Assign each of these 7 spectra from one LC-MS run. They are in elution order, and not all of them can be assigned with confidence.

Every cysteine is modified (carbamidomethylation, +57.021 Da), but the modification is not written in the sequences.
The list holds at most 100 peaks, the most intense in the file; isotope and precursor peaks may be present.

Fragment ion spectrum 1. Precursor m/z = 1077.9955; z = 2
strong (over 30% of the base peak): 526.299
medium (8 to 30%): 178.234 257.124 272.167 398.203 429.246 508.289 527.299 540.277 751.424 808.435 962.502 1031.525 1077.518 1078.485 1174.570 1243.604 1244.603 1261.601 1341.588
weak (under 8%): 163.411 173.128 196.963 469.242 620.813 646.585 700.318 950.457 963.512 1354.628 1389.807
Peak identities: 429.246 [y4], 526.299 [y5], 808.435 [y8], 962.502 [y10], 1341.588 [y13], 1031.525 [y11-H3PO4], 1243.604 [y13-H3PO4], 469.242 [b6-H2O], 540.277 [b7-H2O], 173.128 [a2], 257.124 [internal-QQ], 527.299 [y5 13C], 963.512 [y10 13C], 1244.603 [y13-H3PO4 13C]
Match: SLAASGAQQPDS(+79.97)PGGPQPPGQK
Chance of being right: 0.90
Next best: none
Chemical formula: C87H140N27O35P
Residues the ladder does not order: S1-Q9, P10-S12, P13-G14, G15-Q17, P19-K22

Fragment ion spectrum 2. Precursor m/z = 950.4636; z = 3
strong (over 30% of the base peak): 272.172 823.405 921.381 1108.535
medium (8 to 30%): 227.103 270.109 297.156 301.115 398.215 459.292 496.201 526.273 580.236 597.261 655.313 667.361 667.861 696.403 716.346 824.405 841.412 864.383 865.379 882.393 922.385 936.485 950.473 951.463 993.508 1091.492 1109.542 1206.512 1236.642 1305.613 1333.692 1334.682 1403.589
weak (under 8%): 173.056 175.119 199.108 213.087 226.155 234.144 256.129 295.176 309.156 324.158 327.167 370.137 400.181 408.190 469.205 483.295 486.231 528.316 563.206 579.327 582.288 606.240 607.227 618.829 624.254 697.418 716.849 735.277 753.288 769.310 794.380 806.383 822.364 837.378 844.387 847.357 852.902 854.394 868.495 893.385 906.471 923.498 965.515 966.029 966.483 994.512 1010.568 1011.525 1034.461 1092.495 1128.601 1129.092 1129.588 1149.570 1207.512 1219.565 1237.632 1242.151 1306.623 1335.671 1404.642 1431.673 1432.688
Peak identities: 234.144 [y2], 459.292 [y4], 794.380 [y7], 1108.535 [y11], 1431.673 [y14], 716.346 [y14(2+)], 270.109 [b3], 496.201 [b5], 822.364 [b8], 528.316 [y5-H3PO4], 696.403 [y7-H3PO4], 868.495 [y9-H3PO4], 1010.568 [y11-H3PO4], 1091.492 [y11-NH3], 1219.565 [y12-H2O], 1236.642 [y13-H3PO4], 618.829 [y13-H3PO4(2+)], 1333.692 [y14-H3PO4], 667.361 [y14-H3PO4(2+)], 965.515 [y20-H3PO4(2+)], 1128.601 [y23-H3PO4(2+)], 256.129 [internal-PGT], 309.156 [internal-NPP], 327.167 [internal-PTQ], 483.295 [internal-PGTVK], 582.288 [internal-PTQPGT], 667.861 [y14-H3PO4(2+) 13C], 716.849 [y14(2+) 13C], 1092.495 [y11-NH3 13C], 1109.542 [y11 13C], 1432.688 [y14 13C]
Match: GPDPEPTQPGTVKNPPEAATAPAS(+79.97)PKSK
Chance of being right: 0.90
Next best: none
Chemical formula: C120H194N33O45P
Residues the ladder does not order: G1-D3, P4-E5, P6-Q8, P9-N14, P15-E17, A18-A21, P22-S24, P25-K26, S27-K28

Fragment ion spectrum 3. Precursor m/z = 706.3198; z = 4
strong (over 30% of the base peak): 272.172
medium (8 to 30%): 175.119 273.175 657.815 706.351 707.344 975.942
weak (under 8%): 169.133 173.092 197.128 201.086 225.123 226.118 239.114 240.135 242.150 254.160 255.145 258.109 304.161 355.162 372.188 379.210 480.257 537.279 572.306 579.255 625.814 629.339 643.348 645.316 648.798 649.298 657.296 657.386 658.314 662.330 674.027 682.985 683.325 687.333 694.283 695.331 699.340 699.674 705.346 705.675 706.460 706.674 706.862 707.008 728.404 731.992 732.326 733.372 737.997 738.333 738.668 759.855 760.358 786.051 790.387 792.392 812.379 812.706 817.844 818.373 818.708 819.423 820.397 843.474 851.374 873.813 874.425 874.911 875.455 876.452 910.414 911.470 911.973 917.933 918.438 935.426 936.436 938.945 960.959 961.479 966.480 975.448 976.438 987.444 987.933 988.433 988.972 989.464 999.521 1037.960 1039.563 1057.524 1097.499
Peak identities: 175.119 [y1], 272.172 [y2], 643.348 [y5], 843.474 [y7], 242.150 [b2], 379.210 [b3], 480.257 [b4], 537.279 [b5], 820.397 [b8], 935.426 [b9], 254.160 [y2-H2O], 255.145 [y2-NH3], 225.123 [b2-NH3], 695.331 [b14-H3PO4(2+)], 226.118 [internal-GPA], 372.188 [internal-QKD], 273.175 [y2 13C]
Match: LQHTGPADDGATRS(+79.97)PS(+79.97)IDSIQKDPR
Chance of being right: 0.80
Next best: LQHTGPADDGAT(+79.97)RS(+79.97)PSIDSIQKDPR (0.10); LQHTGPADDGAT(+79.97)RSPS(+79.97)IDSIQKDPR (0.05)

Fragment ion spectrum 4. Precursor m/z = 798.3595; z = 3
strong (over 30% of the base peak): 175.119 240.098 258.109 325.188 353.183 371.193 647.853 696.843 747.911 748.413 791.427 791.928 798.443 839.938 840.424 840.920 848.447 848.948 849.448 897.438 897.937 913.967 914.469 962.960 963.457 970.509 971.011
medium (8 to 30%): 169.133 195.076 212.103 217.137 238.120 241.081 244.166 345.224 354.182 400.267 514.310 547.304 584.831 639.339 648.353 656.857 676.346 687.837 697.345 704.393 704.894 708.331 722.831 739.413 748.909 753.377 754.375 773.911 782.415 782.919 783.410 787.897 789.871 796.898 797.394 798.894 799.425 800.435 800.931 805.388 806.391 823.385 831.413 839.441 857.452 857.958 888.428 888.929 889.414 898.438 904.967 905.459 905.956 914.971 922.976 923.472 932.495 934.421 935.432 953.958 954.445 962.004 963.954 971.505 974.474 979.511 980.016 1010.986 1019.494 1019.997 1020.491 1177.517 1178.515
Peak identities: 175.119 [y1], 400.267 [y3], 514.310 [y4], 889.414 [y16(2+)], 258.109 [b2], 371.193 [b3], 932.495 [y7-H2O], 584.831 [y11-H3PO4(2+)], 696.843 [y13-H3PO4(2+)], 753.377 [y14-H3PO4(2+)], 840.424 [y16-H3PO4(2+)], 897.438 [y17-H3PO4(2+)], 962.960 [y18-H3PO4(2+)], 1019.494 [y19-H3PO4(2+)], 240.098 [b2-H2O], 241.081 [b2-NH3], 353.183 [b3-H2O], 354.182 [b3-H2O 13C], 697.345 [y13-H3PO4(2+) 13C], 840.920 [y16-H3PO4(2+) 13C], 897.937 [y17-H3PO4(2+) 13C], 898.438 [y17-H3PO4(2+) 13C2], 963.457 [y18-H3PO4(2+) 13C], 963.954 [y18-H3PO4(2+) 13C2], 1019.997 [y19-H3PO4(2+) 13C], 1020.491 [y19-H3PO4(2+) 13C2]
Match: EQLMNSSLGS(+79.97)GTASLRS(+79.97)NPKR
Chance of being right: 0.70
Next best: EQLMNSSLGS(+79.97)GTAS(+79.97)LRSNPKR (0.15); EQLMNSSLGS(+79.97)GT(+79.97)ASLRSNPKR (0.05)

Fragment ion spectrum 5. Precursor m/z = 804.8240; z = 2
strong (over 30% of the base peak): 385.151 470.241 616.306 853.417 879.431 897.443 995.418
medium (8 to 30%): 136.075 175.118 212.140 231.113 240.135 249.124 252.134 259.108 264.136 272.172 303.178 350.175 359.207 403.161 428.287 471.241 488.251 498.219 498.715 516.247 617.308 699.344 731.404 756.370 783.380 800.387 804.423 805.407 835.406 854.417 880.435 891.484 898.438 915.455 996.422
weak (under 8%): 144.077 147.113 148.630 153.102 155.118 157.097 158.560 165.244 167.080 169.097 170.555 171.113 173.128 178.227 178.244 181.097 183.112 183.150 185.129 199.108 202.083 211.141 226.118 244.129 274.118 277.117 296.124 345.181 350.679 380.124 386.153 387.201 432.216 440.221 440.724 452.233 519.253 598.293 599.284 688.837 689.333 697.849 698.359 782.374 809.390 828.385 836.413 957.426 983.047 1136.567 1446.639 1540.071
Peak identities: 175.118 [y1], 303.178 [y2], 432.216 [y3], 519.253 [y4], 616.306 [y5], 995.418 [y8], 498.219 [y8(2+)], 277.117 [b2], 598.293 [y5-H2O], 599.284 [y5-NH3], 699.344 [y6-H3PO4], 350.175 [y6-H3PO4(2+)], 800.387 [y7-H3PO4], 897.443 [y8-H3PO4], 259.108 [b2-H2O], 403.161 [b4-H3PO4], 516.247 [b5-H3PO4], 249.124 [a2], 171.113 [internal-PT-CO], 181.097 [internal-PT-H2O], 199.108 [internal-PT], 380.124 [internal-PTT(+79.97)], 350.679 [y6-H3PO4(2+) 13C], 617.308 [y5 13C], 996.422 [y8 13C]
Match: EFGS(+79.97)LPTT(+79.97)PSEQR
Chance of being right: 0.99
Next best: none
Chemical formula: C62H99N17O29P2
Residues the ladder does not order: E1-F2, G3-L5, P6-T8

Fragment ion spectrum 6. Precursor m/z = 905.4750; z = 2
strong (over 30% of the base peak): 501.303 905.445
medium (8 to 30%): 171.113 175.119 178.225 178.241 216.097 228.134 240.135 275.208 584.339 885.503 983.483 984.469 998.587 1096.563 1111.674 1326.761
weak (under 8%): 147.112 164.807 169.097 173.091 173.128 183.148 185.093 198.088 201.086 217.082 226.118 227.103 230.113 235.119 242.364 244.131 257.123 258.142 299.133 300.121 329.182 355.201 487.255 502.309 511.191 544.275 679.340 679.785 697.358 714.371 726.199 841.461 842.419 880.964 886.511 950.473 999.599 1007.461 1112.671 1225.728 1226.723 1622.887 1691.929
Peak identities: 147.112 [y1], 275.208 [y2], 501.303 [y4], 983.483 [y8], 1096.563 [y9], 171.113 [b2], 258.142 [b3], 487.255 [b5], 714.371 [b7], 584.339 [y5-H3PO4], 885.503 [y8-H3PO4], 998.587 [y9-H3PO4], 1111.674 [y10-H3PO4], 1225.728 [y11-H3PO4], 1326.761 [y12-H3PO4], 240.135 [b3-H2O], 697.358 [b7-NH3], 198.088 [internal-SQ-H2O], 216.097 [internal-SQ], 227.103 [internal-PE], 228.134 [internal-NL], 230.113 [internal-QT], 329.182 [internal-ISQ], 355.201 [internal-PEK], 502.309 [y4 13C], 886.511 [y8-H3PO4 13C], 999.599 [y9-H3PO4 13C], 1112.671 [y10-H3PO4 13C], 1226.723 [y11-H3PO4 13C]
Match: GISQTNLITTVT(+79.97)PEKK
Chance of being right: 0.98
Next best: none
Chemical formula: C75H133N20O29P
Residues the ladder does not order: G1-I2, Q4-T5, N6-L7, T9-T12, P13-E14

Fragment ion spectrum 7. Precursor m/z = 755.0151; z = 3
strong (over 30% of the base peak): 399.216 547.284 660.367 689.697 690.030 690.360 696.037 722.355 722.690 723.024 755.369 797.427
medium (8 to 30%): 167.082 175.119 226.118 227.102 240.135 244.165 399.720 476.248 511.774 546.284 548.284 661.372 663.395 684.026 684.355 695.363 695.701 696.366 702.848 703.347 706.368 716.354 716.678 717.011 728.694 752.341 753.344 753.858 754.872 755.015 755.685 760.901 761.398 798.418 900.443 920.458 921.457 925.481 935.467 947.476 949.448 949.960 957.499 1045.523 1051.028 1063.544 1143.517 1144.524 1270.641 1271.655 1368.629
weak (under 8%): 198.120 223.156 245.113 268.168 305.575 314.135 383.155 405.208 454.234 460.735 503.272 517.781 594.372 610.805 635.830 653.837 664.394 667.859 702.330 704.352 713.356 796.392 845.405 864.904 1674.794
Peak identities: 175.119 [y1], 405.208 [y3], 476.248 [y4], 547.284 [y5], 660.367 [y6], 797.427 [y7], 399.216 [y7(2+)], 925.481 [y8], 511.774 [y9(2+)], 268.168 [b3], 594.372 [b6], 454.234 [y8-H2O(2+)], 546.284 [y10-H3PO4(2+)], 610.805 [y11-H3PO4(2+)], 702.848 [y13-H3PO4(2+)], 949.448 [y17-H3PO4(2+)], 663.395 [b7-H3PO4], 1143.517 [b11-H3PO4], 1368.629 [b13-H3PO4], 753.344 [b14-H3PO4(2+)], 845.405 [b16-H3PO4(2+)], 722.355 [p-H3PO4(3+)], 755.015 [p(3+)], 226.118 [internal-PQ], 314.135 [internal-PSE], 704.352 [internal-PLGLRS(+79.97)], 399.720 [y7(2+) 13C], 548.284 [y5 13C], 661.372 [y6 13C], 664.394 [b7-H3PO4 13C], 703.347 [y13-H3PO4(2+) 13C], 722.690 [p-H3PO4(3+) 13C], 723.024 [p-H3PO4(3+) 13C2], 1144.524 [b11-H3PO4 13C]
Match: GPLGLRS(+79.97)PSES(+79.97)PQHIAATER
Chance of being right: 0.98
Next best: none
Chemical formula: C89H149N29O36P2
Residues the ladder does not order: G1-L3, G4-R6, S7-S11, T18-E19

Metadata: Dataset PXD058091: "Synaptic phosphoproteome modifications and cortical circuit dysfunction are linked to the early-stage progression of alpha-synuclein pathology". Taxonomy: Mus musculus. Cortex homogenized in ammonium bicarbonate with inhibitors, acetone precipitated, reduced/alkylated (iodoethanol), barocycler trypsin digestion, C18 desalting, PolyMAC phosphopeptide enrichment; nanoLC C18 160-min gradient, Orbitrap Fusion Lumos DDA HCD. Sample details: strain: C57; material: sensorimotor cortex homogenate; treatment: alpha-synuclein preformed fibrils; time: 3 months post-injection; extract: phosphopeptide enrichment (PolyMAC). The protein sample was treated with trypsin for digestion. Fragmentation: HCD; instrument: Orbitrap Fusion Lumos.